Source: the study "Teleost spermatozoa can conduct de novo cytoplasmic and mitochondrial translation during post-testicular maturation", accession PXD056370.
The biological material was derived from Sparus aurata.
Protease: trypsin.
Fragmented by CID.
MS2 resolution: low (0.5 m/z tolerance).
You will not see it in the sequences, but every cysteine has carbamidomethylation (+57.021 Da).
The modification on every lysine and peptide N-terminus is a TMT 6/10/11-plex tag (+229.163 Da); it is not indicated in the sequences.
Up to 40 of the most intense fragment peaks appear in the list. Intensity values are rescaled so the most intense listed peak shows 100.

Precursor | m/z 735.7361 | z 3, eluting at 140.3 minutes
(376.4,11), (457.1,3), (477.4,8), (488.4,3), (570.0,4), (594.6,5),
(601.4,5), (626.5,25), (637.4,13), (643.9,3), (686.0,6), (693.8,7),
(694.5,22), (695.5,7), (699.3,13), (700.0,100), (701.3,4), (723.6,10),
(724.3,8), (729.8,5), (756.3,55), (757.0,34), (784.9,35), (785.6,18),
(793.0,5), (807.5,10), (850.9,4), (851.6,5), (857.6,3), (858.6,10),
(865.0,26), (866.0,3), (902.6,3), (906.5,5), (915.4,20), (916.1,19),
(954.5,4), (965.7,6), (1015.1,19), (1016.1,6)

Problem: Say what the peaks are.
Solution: 376.4 is y1+, 477.4 is y2+, 637.4 is y3+, 694.5 is y4+, 807.5 is y5+, 954.5 is y6+, 570.0 is b8++, 626.5 is b9++, 700.0 is b10++, 756.3 is b11++, 784.9 is b12++, 865.0 is b13++, 915.4 is b14++, 695.5 is y4+ 13C

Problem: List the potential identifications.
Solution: {"DLHLSLDDLFLGCTK": "99%"}

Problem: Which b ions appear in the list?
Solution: b8, b9, b10, b11, b12, b13 and b14.

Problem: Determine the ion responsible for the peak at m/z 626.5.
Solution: m/z 626.5 represents b9++, namely the first 9 residues (DLHLSLDDL), charge 2+.

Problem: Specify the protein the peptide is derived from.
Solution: DnaJ homolog subfamily B member 13 (DNAJB13, A0A671X4B6), residues 140 to 154.

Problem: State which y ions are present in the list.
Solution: y1, y2, y3, y4, y5 and y6.